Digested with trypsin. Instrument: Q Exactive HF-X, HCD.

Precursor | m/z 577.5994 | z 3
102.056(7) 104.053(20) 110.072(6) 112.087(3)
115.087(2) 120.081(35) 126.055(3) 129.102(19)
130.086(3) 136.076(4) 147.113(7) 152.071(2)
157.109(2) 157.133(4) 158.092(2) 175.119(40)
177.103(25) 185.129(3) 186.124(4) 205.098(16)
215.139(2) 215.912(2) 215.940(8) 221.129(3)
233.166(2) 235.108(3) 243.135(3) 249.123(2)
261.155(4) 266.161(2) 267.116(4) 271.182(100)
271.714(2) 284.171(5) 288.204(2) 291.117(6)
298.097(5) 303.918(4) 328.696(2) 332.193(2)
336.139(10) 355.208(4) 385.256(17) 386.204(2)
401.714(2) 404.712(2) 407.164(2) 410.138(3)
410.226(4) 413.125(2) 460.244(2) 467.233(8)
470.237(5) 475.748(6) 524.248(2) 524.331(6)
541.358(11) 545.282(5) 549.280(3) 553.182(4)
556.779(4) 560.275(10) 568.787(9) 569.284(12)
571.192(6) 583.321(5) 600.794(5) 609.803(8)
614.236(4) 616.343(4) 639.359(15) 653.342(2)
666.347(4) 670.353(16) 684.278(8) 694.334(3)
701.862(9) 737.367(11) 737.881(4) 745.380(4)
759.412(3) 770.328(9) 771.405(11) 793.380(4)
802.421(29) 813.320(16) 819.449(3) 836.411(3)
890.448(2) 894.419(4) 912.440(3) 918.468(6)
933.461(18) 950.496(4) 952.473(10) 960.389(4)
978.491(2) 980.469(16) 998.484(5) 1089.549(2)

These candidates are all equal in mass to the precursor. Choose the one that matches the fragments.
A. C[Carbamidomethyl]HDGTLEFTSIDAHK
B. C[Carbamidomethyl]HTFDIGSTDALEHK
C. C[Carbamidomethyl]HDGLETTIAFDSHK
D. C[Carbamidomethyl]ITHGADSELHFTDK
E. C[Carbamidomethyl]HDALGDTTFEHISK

A fits best.

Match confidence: very high, 99%
Peak labels: 102.06 -> imm E; 110.07 -> imm H; 120.08 -> imm F; 129.10 -> y1-18; 130.09 -> y1-17; 147.11 -> y1; 266.16 -> y2-18; 284.17 -> y2; 298.10 -> b2; 355.21 -> y3; 386.20 -> y7^2+; 407.16 -> b7^2+; 413.13 -> b3; 470.24 -> y4; 553.18 -> b5-18; 571.19 -> b5; 583.32 -> y5; 670.35 -> y6; 684.28 -> b6; 771.41 -> y7; 813.32 -> b7; 918.47 -> y8; 960.39 -> b8
Apparently also in the isolation window: GKFTTSDVAAIETDKEGVQNAK (4+, m/z 578.05): 186.12 -> b2; 332.19 -> y3; 616.34 -> y6; 745.38 -> y7; 836.41 -> b8; 978.49 -> b10; 1089.55 -> y10